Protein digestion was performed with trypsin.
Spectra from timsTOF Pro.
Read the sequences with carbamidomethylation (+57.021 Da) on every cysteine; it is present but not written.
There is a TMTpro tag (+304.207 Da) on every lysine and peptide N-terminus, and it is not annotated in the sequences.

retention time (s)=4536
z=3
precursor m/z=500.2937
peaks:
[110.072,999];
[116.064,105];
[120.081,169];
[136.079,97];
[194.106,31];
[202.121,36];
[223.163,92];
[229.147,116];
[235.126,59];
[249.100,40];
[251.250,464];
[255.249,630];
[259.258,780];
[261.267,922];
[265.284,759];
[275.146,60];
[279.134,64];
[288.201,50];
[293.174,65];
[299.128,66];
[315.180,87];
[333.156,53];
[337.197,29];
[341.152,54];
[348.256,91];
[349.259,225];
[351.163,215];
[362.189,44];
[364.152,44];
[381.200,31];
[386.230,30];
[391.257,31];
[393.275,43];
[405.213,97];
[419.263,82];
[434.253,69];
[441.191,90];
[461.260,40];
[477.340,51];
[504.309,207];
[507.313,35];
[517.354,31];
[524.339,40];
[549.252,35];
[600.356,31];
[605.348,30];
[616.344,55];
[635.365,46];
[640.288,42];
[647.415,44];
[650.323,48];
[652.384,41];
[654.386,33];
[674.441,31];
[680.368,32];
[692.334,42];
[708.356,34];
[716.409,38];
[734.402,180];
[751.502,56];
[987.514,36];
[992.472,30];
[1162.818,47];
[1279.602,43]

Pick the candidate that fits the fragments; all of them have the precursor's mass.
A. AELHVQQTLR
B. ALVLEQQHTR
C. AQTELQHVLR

Select C (AQTELQHVLR).

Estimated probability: 95%
Interpreted peaks: 288.201 is y2, 524.339 is y4, 652.384 is y5, 504.309 is b2, 605.348 is b3, 734.402 is b4, 507.313 is y4-NH3, 635.365 is y5-NH3, 348.256 is a1, 110.072 is imm(H)